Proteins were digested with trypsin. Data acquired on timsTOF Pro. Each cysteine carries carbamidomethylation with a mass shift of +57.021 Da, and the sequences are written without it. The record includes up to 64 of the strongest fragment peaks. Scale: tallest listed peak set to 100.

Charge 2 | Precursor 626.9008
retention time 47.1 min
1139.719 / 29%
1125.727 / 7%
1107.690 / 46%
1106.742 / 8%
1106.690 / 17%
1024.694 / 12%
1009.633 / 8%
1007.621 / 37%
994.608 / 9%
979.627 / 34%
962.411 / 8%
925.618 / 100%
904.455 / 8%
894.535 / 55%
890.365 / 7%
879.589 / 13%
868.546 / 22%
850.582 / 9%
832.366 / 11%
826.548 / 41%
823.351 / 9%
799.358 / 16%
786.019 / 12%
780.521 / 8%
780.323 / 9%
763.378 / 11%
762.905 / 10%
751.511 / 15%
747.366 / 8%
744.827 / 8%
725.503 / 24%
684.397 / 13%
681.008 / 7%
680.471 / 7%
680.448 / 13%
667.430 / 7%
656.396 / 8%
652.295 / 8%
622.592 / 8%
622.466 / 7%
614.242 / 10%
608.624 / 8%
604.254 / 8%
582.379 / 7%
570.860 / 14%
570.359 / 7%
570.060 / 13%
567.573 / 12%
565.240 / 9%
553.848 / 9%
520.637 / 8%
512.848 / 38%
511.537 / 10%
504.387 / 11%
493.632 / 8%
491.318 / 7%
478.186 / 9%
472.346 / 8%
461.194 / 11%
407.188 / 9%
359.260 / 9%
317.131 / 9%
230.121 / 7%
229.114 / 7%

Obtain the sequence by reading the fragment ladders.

With m/z 626.9008 and charge 2+, the precursor has a neutral mass of 1251.787 Da.

y ladder (C-terminus first), start = water + proton (19.018):
y? 359.260: +340.242 = a gap that this step does not resolve
y? 472.346: +113.086 = L/I
y? 725.503: +253.157 = a gap consistent with P + R
y? 826.548: +101.045 = T
y? 925.618: +99.070 = V
y? 1024.694: +99.076 = V
y? 1139.719: +115.025 = D
Last y -> MH+ (whole peptide): 113.08 = L/I

b series, read from the N-terminus, beginning at a proton (1.007):
b2 229.114: +228.107 = a gap consistent with D + L/I, or E + V, or M + P
b? 684.397: +455.283 = a gap that this step does not resolve
b? 894.535: +210.138 = a gap consistent with L/I + P
b? 1007.621: +113.086 = L/I
b? 1106.690: +99.069 = V
MH+ - H2O - last b ion: 128.09 = K

Given the precursor mass, the b ion at 684.397 and the y ion at 725.503 break bonds that are 156.10 apart: R
Given the precursor mass, the b ion at 684.397 and the y ion at 472.346 break bonds that are 97.06 apart: P

The peptide in the match is IDVVTRPLIVK, at 1251.791 Da by calculation. The steps do not tell L from I, so the letters chosen there are not shown by the ladders.

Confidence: 99%
What each peak is: 359.260 = y3 | 472.346 = y4 | 725.503 = y6 | 826.548 = y7 | 925.618 = y8 | 1024.694 = y9 | 512.848 = y9^2+ | 1139.719 = y10 | 570.359 = y10^2+ | 229.114 = b2 | 684.397 = b6 | 894.535 = b8 | 1007.621 = b9 | 1106.690 = b10 | 553.848 = b10^2+ | 979.627 = a9